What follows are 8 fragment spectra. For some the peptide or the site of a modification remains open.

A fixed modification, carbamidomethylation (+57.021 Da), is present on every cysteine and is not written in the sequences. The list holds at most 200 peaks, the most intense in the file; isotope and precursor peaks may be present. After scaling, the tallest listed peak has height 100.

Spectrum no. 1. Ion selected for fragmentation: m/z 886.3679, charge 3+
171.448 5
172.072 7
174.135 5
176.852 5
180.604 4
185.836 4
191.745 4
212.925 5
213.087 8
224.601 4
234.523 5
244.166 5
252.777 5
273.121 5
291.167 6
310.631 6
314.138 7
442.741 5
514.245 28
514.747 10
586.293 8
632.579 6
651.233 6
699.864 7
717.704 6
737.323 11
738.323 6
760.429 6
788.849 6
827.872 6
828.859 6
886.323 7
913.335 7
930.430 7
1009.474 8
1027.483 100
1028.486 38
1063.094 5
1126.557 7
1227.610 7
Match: no reliable match
Precursor neutral mass: 2656.082 Da

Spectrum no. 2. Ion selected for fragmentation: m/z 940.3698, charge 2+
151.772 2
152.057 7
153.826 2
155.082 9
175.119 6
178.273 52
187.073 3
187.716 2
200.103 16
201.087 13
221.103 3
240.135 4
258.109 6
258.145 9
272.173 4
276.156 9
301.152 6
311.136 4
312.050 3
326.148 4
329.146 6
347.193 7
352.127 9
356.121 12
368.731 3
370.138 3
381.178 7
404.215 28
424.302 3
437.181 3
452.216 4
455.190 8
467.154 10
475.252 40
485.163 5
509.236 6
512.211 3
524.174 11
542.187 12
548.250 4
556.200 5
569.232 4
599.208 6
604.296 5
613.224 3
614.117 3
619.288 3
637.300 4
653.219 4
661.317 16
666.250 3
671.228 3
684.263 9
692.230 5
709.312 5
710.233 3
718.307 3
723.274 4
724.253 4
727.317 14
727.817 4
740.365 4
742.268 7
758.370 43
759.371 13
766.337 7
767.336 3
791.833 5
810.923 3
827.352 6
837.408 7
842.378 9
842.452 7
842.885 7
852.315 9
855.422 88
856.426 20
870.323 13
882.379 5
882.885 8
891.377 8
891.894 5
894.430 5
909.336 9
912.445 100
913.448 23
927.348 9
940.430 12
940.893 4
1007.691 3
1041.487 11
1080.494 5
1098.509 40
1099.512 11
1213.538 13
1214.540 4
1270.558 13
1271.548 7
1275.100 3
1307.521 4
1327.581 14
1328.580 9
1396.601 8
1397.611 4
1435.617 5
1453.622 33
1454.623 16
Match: GAAEGS[+79.9663]GGDGEGPPGEAGAEK (0.99)
PTMs: phosphorylation on S6
Cleavages seen: 16 of 20
Precursor neutral mass: 1878.725 Da
Matched peaks: 155.08 -> int(GP) | 187.07 -> int(EG) | 200.10 -> b3+ | 201.09 -> int(AE) | 258.11 -> int(AEG) | 258.15 -> y2-H2O+ | 276.16 -> y2+ | 301.15 -> a4+ | 311.14 -> b4-H2O+ | 329.15 -> b4+ | 347.19 -> y3+ | 381.18 -> int(EGPP) | 404.22 -> y4+ | 452.22 -> int(PPGEA) | 455.19 -> b6-H3PO4+ | 475.25 -> y5+ | 509.24 -> int(PPGEAG) | 512.21 -> b7-H3PO4+ | 569.23 -> b8-H3PO4+ | 604.30 -> y6+ | 661.32 -> y7+ | 684.26 -> b9-H3PO4+ | 727.32 -> y17-H3PO4++ | 727.82 -> y17-H3PO4++ M+1 | 740.37 -> y8-H2O+ | 758.37 -> y8+ | 759.37 -> y8+ M+1 | 791.83 -> y18-H3PO4++ | 827.35 -> y19-H3PO4++ | 837.41 -> y9-H2O+ | 855.42 -> y9+ | 856.43 -> y9+ M+1 | 870.32 -> b11-H3PO4+ | 891.38 -> prec-H3PO4++ | 894.43 -> y10-H2O+ | 912.45 -> y10+ | 913.45 -> y10+ M+1 | 927.35 -> b12-H3PO4+ | 1041.49 -> y11+ | 1080.49 -> y12-H2O+ | 1098.51 -> y12+ | 1099.51 -> y12+ M+1 | 1213.54 -> y13+ | 1214.54 -> y13+ M+1 | 1270.56 -> y14+ | 1271.55 -> y14+ M+1 | 1307.52 -> b16-H3PO4+ | 1327.58 -> y15+ | 1328.58 -> y15+ M+1 | 1396.60 -> y16-H3PO4+ | 1397.61 -> y16-H3PO4+ M+1 | 1453.62 -> y17-H3PO4+ | 1454.62 -> y17-H3PO4+ M+1

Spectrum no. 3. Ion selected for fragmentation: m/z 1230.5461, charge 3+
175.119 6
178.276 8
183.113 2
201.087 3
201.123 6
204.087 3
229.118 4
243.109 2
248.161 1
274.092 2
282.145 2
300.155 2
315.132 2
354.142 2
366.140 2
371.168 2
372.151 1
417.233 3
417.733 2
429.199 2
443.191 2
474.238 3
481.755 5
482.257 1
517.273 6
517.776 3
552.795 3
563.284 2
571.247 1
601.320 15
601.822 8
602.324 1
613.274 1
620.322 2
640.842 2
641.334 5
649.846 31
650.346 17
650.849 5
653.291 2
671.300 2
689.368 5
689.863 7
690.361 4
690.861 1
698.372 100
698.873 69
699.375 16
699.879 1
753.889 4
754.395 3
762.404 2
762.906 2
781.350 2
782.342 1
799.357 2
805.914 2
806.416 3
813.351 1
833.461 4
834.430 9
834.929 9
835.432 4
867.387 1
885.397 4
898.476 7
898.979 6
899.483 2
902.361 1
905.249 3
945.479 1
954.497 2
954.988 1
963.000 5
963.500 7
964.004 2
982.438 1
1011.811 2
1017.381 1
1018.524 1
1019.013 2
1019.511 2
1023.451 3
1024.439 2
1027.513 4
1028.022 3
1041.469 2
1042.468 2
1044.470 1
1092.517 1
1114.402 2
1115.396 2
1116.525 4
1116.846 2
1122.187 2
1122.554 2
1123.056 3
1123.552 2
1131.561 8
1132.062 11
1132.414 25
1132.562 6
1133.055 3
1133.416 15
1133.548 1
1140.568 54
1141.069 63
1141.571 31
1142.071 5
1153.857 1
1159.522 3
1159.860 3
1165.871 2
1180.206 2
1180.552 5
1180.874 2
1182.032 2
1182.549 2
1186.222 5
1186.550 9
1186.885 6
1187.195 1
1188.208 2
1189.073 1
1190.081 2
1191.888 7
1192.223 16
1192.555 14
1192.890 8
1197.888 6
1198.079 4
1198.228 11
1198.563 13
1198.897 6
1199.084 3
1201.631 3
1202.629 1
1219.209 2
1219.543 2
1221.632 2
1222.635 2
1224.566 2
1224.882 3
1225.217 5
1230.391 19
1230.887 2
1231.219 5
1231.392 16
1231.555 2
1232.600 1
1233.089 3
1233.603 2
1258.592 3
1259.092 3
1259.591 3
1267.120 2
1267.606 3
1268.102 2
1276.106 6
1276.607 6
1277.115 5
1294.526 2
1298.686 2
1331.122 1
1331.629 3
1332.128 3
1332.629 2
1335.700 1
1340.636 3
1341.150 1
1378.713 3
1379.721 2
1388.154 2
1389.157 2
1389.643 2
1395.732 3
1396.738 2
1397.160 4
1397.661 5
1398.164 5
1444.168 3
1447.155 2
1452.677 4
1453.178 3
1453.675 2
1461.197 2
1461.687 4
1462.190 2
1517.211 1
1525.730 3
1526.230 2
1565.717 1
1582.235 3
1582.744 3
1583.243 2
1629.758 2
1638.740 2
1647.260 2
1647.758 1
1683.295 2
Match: EVAENQQNQSS[+79.9663]DPEEEKGSQPPPAAESQSSLRR (0.60); EVAENQQNQS[+79.9663]SDPEEEKGSQPPPAAESQSSLRR (0.35)
Precursor neutral mass: 3688.616 Da
Matched peaks for the leading candidate: 175.12 -> y1+ | 201.09 -> int(AE) | 201.12 -> a2+ | 229.12 -> b2+ | 243.11 -> int(NQ) | 282.15 -> b3-H2O+ | 300.16 -> b3+ | 315.13 -> int(AEN) | 354.14 -> int(ENQ-H2O) | 371.17 -> int(NQQ) | 372.15 -> int(ENQ) | 417.23 -> y7++ | 417.73 -> y7++ M+1 | 429.20 -> b4+ | 443.19 -> int(AENQ) | 481.76 -> y8++ | 482.26 -> y8++ M+1 | 517.27 -> y9++ | 517.78 -> y9++ M+1 | 552.80 -> y10++ | 563.28 -> int(PPPAAE) | 601.32 -> y11++ | 601.82 -> y11++ M+1 | 602.32 -> y11++ M+2 | 640.84 -> y12-H2O++ | 641.33 -> y12-NH3++ | 649.85 -> y12++ | 650.35 -> y12++ M+1 | 650.85 -> y12++ M+2 | 653.29 -> b6-H2O+ | 671.30 -> b6+ | 689.37 -> y13-H2O++ | 689.86 -> y13-NH3++ | 690.36 -> y13-NH3++ M+1 | 690.86 -> y13-NH3++ M+2 | 698.37 -> y13++ | 698.87 -> y13++ M+1 | 699.38 -> y13++ M+2 | 699.88 -> y13++ M+3 | 753.89 -> y14-NH3++ | 754.40 -> y14-NH3++ M+1 | 762.40 -> y14++ | 762.91 -> y14++ M+1 | 781.35 -> b7-H2O+ | 782.34 -> b7-NH3+ | 799.36 -> b7+ | 805.91 -> y15++ | 806.42 -> y15++ M+1 | 833.46 -> y7+ | 834.43 -> y16++ | 834.93 -> y16++ M+1 | 835.43 -> y16++ M+2 | 898.48 -> y17++ | 898.98 -> y17++ M+1 | 899.48 -> y17++ M+2 | 945.48 -> y8-NH3+ | 963.00 -> y18++ | 963.50 -> y18++ M+1 | 964.00 -> y18++ M+2 | 1018.52 -> y19-H2O++ | 1019.01 -> y19-NH3++ | 1019.51 -> y19-NH3++ M+1 | 1023.45 -> b9-H2O+ | 1024.44 -> b9-NH3+ | 1027.51 -> y19++ | 1028.02 -> y19++ M+1 | 1041.47 -> b9+ | 1042.47 -> b9+ M+1 | 1131.56 -> y21-H2O++ | 1132.06 -> y21-H2O++ M+1 | 1132.56 -> y21-H2O++ M+2 | 1133.06 -> y21-H2O++ M+3 | 1140.57 -> y21++ | 1141.07 -> y21++ M+1 | 1141.57 -> y21++ M+2 | 1142.07 -> y21++ M+3 | 1189.07 -> y22-H2O++ | 1197.89 -> prec-H3PO4+++ | 1198.08 -> y22++ | 1198.23 -> prec-H3PO4+++ M+1 | 1198.56 -> prec-H3PO4+++ M+2 | 1198.90 -> prec-H3PO4+++ M+3 | 1201.63 -> y11+ | 1202.63 -> y11+ M+1 | 1224.88 -> prec-NH3+++ | 1225.22 -> prec-NH3+++ M+1 | 1232.60 -> y23-H3PO4++ | 1233.09 -> y23-H3PO4++ M+1 | 1233.60 -> y23-H3PO4++ M+2 | 1276.11 -> y24-H3PO4++ | 1276.61 -> y24-H3PO4++ M+1 | 1277.12 -> y24-H3PO4++ M+2 | 1298.69 -> y12+ | 1378.71 -> y13-NH3+ | 1379.72 -> y13-NH3+ M+1 | 1395.73 -> y13+ | 1396.74 -> y13+ M+1 | 1397.16 -> y26-H3PO4++ | 1397.66 -> y26-H3PO4++ M+1 | 1398.16 -> y26-H3PO4++ M+2 | 1461.20 -> y27-H3PO4++ | 1461.69 -> y27-H3PO4++ M+1 | 1462.19 -> y27-H3PO4++ M+2 | 1582.24 -> y29-H3PO4++ | 1582.74 -> y29-H3PO4++ M+1 | 1583.24 -> y29-H3PO4++ M+2

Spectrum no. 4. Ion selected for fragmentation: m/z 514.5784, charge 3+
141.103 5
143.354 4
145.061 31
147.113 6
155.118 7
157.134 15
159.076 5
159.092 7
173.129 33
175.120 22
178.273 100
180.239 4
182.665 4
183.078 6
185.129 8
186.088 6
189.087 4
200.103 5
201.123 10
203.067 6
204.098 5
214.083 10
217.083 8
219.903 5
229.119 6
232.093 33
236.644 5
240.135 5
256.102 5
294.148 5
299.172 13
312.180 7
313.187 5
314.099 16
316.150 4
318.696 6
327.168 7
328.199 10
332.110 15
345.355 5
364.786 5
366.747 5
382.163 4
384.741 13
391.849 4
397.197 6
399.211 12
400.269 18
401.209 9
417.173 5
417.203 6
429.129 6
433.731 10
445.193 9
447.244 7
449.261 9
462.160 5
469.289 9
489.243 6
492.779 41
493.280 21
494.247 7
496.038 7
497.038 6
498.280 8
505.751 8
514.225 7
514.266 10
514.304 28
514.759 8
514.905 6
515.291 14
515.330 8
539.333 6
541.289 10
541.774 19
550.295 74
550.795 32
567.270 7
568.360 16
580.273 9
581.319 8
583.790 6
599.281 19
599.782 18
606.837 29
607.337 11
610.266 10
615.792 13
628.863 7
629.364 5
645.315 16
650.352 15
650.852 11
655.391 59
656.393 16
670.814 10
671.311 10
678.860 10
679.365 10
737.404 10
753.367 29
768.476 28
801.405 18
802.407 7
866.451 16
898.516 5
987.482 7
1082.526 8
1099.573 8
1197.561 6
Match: SGSLDSELSVS[+79.9663]PKR (0.99)
PTMs: phosphorylation on S11
Cleavages seen: 9 of 13
Precursor neutral mass: 1540.713 Da
Matched peaks: 145.06 -> b2+ | 173.13 -> int(SL-CO) | 175.12 -> y1+ | 189.09 -> int(SE-CO) | 201.12 -> int(SL) | 203.07 -> int(DS) | 204.10 -> a3+ | 214.08 -> b3-H2O+ | 217.08 -> int(SE) | 229.12 -> int(LD) | 232.09 -> b3+ | 314.10 -> int(DSE-H2O) | 316.15 -> int(SLD) | 327.17 -> b4-H2O+ | 328.20 -> y6-H3PO4++ | 332.11 -> int(DSE) | 384.74 -> y7-H3PO4++ | 400.27 -> y3+ | 417.20 -> int(SELS) | 433.73 -> y7++ | 445.19 -> int(LDSE) | 449.26 -> y8-H3PO4++ | 469.29 -> y4-H3PO4+ | 489.24 -> y8-H2O++ | 492.78 -> y9-H3PO4++ | 493.28 -> y9-H3PO4++ M+1 | 541.77 -> y9++ | 550.30 -> y10-H3PO4++ | 550.80 -> y10-H3PO4++ M+1 | 567.27 -> y4+ | 568.36 -> y5-H3PO4+ | 599.28 -> y10++ | 599.78 -> y10++ M+1 | 606.84 -> y11-H3PO4++ | 607.34 -> y11-H3PO4++ M+1 | 650.35 -> y12-H3PO4++ | 650.85 -> y12-H3PO4++ M+1 | 655.39 -> y6-H3PO4+ | 656.39 -> y6-H3PO4+ M+1 | 678.86 -> y13-H3PO4++ | 679.37 -> y13-H3PO4++ M+1 | 753.37 -> y6+ | 768.48 -> y7-H3PO4+ | 866.45 -> y7+ | 1082.53 -> y9+ | 1099.57 -> y10-H3PO4+ | 1197.56 -> y10+

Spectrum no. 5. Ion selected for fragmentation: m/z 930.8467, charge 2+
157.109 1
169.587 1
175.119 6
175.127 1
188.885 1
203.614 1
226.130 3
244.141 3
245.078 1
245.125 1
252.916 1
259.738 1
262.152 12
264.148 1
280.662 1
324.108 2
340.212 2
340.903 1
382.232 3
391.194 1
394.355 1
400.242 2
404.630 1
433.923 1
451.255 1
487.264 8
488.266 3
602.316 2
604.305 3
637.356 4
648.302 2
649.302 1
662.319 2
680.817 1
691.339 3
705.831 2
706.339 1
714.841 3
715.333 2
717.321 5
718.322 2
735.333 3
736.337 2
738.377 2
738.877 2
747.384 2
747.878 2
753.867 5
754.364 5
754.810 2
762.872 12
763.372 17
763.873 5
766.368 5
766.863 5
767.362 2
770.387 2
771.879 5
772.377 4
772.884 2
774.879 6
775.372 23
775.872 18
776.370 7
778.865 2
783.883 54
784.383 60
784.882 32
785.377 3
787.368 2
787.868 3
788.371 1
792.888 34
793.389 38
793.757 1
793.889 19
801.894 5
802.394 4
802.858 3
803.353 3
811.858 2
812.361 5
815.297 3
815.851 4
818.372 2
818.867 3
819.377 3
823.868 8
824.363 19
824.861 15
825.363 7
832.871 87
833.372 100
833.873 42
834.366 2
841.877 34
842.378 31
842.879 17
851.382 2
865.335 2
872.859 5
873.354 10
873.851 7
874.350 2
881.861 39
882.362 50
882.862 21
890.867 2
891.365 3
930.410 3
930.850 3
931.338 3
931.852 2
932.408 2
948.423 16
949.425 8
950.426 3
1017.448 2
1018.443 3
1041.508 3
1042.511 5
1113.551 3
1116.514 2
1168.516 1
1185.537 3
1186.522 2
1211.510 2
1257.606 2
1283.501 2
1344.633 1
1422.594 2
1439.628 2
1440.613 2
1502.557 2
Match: RS[+79.9663]RS[+79.9663]VS[+79.9663]PCSNVESR (0.99)
PTMs: phosphorylation on S2, phosphorylation on S4 and phosphorylation on S6
Cleavages seen: 7 of 13
Precursor neutral mass: 1859.679 Da
Matched peaks: 157.11 -> y1-H2O+ | 175.12 -> y1+ | 226.13 -> b2-H3PO4+ | 244.14 -> y2-H2O+ | 245.13 -> y2-NH3+ | 262.15 -> y2+ | 324.11 -> b2+ | 382.23 -> b3-H3PO4+ | 391.19 -> y3+ | 604.31 -> y5+ | 648.30 -> b5-H3PO4+ | 649.30 -> b5-H3PO4+ M+1 | 691.34 -> y6+ | 815.30 -> b6-H3PO4+ | 881.86 -> prec-H3PO4++ | 882.36 -> prec-H3PO4++ M+1 | 882.86 -> prec-H3PO4++ M+2 | 930.85 -> prec++ | 931.34 -> prec++ M+1 | 931.85 -> prec++ M+2 | 948.42 -> y8+ | 949.43 -> y8+ M+1 | 950.43 -> y8+ M+2 | 1017.45 -> y9-H3PO4+ | 1018.44 -> y9-H3PO4+ M+1 | 1116.51 -> y10-H3PO4+ | 1283.50 -> y11-H3PO4+

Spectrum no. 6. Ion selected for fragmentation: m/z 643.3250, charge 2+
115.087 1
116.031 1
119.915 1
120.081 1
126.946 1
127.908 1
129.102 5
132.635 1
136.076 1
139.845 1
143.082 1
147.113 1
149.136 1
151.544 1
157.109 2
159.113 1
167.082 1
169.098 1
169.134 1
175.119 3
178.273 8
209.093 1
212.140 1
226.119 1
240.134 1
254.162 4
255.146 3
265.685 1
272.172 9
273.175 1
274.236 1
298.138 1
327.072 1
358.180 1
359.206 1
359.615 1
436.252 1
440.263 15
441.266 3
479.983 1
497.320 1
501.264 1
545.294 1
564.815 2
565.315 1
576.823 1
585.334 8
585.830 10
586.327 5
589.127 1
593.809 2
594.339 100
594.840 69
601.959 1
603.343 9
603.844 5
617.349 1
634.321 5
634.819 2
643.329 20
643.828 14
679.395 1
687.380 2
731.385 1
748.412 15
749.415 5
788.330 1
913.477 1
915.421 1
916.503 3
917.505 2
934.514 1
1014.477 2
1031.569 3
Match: RPGAPSLS[+79.9663]PAPR (0.90); RPGAPS[+79.9663]LSPAPR (0.05)
PTMs: phosphorylation on S8
Cleavages seen: 5 of 11
Precursor neutral mass: 1284.635 Da
Matched peaks for the leading candidate: 157.11 -> y1-H2O+ | 169.10 -> int(AP) | 175.12 -> y1+ | 226.12 -> int(PGA) | 254.16 -> b2+ | 255.15 -> y2-NH3+ | 272.17 -> y2+ | 273.18 -> y2+ M+1 | 440.26 -> y4+ | 441.27 -> y4+ M+1 | 594.34 -> prec-H3PO4++ | 594.84 -> prec-H3PO4++ M+1 | 634.32 -> prec-H2O++ | 634.82 -> prec-H2O++ M+1 | 643.33 -> prec++ | 643.83 -> prec++ M+1 | 679.40 -> b7+ | 748.41 -> b8-H3PO4+ | 749.42 -> b8-H3PO4+ M+1 | 916.50 -> b10-H3PO4+ | 917.51 -> b10-H3PO4+ M+1 | 934.51 -> y10-H3PO4+ | 1014.48 -> b10+ | 1031.57 -> y11-H3PO4+

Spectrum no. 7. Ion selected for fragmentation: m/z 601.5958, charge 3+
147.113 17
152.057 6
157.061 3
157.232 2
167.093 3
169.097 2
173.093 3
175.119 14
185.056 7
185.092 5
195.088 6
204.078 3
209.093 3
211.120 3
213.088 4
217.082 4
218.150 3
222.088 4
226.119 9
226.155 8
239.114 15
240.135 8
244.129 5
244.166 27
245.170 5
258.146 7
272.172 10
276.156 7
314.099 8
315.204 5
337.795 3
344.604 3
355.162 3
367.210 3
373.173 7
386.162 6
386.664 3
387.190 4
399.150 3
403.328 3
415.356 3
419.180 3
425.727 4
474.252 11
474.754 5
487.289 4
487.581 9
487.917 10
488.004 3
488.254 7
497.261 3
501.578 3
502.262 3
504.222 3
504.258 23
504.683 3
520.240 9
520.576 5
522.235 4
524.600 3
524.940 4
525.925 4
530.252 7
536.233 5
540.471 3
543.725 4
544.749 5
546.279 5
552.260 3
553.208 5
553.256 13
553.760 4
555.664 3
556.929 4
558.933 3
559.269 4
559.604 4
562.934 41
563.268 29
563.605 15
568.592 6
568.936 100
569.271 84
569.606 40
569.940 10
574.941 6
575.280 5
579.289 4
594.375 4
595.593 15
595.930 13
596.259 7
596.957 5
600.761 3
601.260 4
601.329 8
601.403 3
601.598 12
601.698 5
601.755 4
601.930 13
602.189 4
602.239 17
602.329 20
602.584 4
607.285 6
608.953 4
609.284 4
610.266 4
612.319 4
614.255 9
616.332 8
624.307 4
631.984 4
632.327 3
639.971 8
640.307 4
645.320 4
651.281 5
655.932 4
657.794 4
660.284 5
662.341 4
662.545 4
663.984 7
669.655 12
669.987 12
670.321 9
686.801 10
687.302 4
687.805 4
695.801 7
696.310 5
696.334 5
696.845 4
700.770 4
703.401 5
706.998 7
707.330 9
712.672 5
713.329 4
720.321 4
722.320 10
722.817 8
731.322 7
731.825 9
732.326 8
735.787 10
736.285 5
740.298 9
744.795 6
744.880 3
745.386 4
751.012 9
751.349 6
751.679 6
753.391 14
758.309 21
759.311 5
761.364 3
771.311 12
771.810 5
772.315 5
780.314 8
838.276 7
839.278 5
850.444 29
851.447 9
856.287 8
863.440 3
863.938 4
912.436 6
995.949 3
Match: EDGRSS[+79.9663]SGPPHETAAPK (0.45); EDGRS[+79.9663]SSGPPHETAAPK (0.45); EDGRSSS[+79.9663]GPPHETAAPK (0.05)
Precursor neutral mass: 1801.766 Da
Matched peaks for the leading candidate: 147.11 -> y1+ | 169.10 -> int(AP) | 173.09 -> int(TA) | 217.08 -> a2+ | 226.12 -> int(TAA-H2O) | 226.16 -> y2-H2O+ | 240.14 -> int(AAP) | 244.13 -> int(TAA) | 244.17 -> y2+ | 245.17 -> y2+ M+1 | 315.20 -> y3+ | 373.17 -> int(ETAA) | 425.73 -> y8++ | 474.25 -> y9++ | 474.75 -> y9++ M+1 | 487.29 -> y5+ | 520.24 -> y15+++ | 520.58 -> y15+++ M+1 | 546.28 -> y11++ | 568.94 -> prec-H3PO4+++ | 569.27 -> prec-H3PO4+++ M+1 | 569.61 -> prec-H3PO4+++ M+2 | 569.94 -> prec-H3PO4+++ M+3 | 595.59 -> prec-H2O+++ | 595.93 -> prec-H2O+++ M+1 | 596.26 -> prec-H2O+++ M+2 | 601.60 -> prec+++ | 601.93 -> prec+++ M+1 | 607.29 -> int(PHETAA) | 614.26 -> b6-H3PO4+ | 616.33 -> y6+ | 624.31 -> y13-H3PO4++ | 660.28 -> b13-H3PO4++ | 695.80 -> b14-H3PO4++ | 696.31 -> b14-H3PO4++ M+1 | 731.32 -> b15-H3PO4++ | 731.83 -> b15-H3PO4++ M+1 | 732.33 -> b15-H3PO4++ M+2 | 735.79 -> b14-H2O++ | 736.29 -> b14-H2O++ M+1 | 744.80 -> b14++ | 753.39 -> y7+ | 758.31 -> b8-H3PO4+ | 759.31 -> b8-H3PO4+ M+1 | 771.31 -> b15-H2O++ | 771.81 -> b15-H2O++ M+1 | 772.32 -> b15-H2O++ M+2 | 780.31 -> b15++ | 838.28 -> b8-H2O+ | 839.28 -> b8-H2O+ M+1 | 850.44 -> y8+ | 851.45 -> y8+ M+1 | 856.29 -> b8+

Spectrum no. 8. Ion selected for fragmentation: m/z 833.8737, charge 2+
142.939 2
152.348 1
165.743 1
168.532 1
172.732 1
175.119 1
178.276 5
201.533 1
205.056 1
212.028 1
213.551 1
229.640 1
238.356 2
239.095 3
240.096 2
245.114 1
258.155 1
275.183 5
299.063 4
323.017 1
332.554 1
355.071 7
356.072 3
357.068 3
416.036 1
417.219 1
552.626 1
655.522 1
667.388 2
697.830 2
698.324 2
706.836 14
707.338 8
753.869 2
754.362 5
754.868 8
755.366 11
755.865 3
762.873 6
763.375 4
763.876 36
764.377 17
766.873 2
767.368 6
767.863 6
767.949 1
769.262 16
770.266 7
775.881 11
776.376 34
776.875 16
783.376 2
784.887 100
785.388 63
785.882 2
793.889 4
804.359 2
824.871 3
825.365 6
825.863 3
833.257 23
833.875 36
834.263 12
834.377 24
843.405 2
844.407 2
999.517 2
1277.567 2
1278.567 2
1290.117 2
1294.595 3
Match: unidentified
Precursor neutral mass: 1665.733 Da

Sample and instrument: The study covers Saccharomyces cerevisiae and Homo sapiens. Which instrument? Orbitrap Fusion Lumos.